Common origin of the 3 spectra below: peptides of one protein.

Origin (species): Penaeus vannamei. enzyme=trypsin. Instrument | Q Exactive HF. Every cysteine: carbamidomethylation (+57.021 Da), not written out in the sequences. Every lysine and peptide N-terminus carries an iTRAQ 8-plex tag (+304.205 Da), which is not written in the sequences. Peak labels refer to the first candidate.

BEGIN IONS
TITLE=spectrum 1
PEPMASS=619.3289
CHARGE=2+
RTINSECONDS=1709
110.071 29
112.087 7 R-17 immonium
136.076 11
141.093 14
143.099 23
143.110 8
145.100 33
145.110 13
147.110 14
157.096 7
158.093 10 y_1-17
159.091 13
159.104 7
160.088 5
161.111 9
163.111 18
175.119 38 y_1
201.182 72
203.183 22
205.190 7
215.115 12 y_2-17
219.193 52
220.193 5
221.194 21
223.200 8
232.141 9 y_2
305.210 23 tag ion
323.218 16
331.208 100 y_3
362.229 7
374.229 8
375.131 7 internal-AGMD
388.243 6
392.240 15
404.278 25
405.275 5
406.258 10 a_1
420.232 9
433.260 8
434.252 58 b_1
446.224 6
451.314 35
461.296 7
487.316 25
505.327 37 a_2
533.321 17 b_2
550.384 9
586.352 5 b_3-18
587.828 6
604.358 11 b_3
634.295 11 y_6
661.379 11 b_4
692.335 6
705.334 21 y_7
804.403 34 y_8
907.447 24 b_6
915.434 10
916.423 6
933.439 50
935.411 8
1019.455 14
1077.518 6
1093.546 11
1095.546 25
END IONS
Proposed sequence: EVAGMDVGR (0.99)

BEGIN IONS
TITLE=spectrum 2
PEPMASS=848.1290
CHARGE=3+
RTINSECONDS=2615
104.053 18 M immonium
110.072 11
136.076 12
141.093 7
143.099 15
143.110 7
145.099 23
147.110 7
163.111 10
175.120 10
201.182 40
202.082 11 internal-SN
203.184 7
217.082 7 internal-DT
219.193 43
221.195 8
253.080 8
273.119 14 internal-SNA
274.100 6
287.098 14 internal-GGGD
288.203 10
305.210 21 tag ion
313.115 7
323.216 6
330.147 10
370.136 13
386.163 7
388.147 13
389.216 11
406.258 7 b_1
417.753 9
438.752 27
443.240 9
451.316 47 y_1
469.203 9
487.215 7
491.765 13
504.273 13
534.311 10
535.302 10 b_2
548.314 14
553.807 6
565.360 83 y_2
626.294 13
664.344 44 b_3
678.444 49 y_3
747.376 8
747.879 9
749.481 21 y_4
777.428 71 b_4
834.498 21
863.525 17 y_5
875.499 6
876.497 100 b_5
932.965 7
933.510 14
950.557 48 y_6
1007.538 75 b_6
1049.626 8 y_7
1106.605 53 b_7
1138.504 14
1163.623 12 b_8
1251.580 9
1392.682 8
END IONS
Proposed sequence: TEEIVMVGGGDTVSNAINK (0.99)

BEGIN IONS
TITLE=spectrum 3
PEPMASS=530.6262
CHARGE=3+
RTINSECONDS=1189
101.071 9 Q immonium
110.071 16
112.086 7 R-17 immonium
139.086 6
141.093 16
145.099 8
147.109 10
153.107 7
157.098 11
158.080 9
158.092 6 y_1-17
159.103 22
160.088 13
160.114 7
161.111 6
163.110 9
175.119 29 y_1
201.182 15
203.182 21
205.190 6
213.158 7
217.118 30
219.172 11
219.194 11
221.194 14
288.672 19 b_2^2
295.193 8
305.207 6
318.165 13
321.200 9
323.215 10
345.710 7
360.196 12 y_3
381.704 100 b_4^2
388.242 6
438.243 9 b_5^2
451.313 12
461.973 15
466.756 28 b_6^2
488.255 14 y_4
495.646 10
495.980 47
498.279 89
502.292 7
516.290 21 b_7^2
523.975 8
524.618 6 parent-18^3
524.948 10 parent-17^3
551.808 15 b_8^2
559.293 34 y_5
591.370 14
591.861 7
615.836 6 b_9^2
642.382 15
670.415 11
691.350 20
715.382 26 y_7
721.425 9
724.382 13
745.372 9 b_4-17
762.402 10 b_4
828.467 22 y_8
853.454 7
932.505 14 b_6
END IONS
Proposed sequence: RDADIGVAQANR (0.99)

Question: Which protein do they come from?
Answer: Flotillin-2 (C7M84_004155, A0A159YJS1).

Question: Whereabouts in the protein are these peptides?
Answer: EVAGMDVGR (136-144), RDADIGVAQANR (177-188), TEEIVMVGGGDTVSNAINK (378-396).

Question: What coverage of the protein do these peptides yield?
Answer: 9% of the sequence (40 out of 439 residues).